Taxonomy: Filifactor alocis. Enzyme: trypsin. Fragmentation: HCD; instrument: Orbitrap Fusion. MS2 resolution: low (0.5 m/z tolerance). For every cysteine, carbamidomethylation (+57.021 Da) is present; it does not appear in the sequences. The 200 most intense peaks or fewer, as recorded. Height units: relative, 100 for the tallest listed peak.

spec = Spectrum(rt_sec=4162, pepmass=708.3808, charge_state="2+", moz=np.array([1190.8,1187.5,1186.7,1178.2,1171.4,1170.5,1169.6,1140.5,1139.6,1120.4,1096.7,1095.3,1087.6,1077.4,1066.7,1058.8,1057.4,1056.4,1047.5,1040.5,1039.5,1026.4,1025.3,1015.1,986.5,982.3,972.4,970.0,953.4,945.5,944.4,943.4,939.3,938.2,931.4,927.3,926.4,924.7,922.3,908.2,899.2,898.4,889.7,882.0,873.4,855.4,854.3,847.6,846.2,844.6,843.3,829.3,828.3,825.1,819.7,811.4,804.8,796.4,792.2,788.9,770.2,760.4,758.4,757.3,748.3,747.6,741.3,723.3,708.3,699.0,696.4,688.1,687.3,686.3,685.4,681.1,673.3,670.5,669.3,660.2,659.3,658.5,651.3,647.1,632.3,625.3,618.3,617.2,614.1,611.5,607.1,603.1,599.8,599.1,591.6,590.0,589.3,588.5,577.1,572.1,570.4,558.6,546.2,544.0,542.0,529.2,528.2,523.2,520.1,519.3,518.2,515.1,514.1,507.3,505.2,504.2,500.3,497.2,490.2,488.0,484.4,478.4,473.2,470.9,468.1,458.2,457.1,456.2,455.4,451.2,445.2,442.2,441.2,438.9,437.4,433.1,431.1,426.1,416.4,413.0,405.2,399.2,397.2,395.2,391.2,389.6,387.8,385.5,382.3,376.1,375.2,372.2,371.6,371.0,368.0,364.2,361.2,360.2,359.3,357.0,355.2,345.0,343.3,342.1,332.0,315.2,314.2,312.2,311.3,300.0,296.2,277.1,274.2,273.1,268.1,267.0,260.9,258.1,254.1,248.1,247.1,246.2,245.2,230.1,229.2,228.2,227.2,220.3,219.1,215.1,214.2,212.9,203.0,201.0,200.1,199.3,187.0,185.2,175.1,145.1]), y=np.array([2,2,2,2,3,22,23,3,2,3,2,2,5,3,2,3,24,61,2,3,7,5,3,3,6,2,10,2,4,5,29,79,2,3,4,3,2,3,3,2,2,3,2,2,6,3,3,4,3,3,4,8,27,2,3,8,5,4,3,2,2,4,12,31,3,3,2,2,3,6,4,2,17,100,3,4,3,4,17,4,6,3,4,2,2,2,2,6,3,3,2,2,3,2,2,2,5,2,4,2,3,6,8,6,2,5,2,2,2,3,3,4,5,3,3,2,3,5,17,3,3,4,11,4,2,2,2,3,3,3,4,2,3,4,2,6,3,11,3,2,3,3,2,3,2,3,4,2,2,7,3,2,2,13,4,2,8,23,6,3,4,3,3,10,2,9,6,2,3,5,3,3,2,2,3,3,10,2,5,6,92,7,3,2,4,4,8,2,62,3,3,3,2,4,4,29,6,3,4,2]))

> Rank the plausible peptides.
FVIIDAAPVNDNK
Confidence in the match: very strong

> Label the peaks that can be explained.
219.1: a2, 247.1: b2, 260.9: y2, 342.1: b3-H2O, 360.2: b3, 361.2: b3 M+1, 376.1: y3, 445.2: a4, 473.2: b4, 490.2: y4, 659.3: b6, 669.3: y6-NH3, 686.3: y6, 687.3: y6 M+1, 757.3: y7, 758.4: y7 M+1, 811.4: y8-NH3, 828.3: y8, 829.3: y8 M+1, 943.4: y9, 944.4: y9 M+1, 1056.4: y10, 1057.4: y10 M+1, 1169.6: y11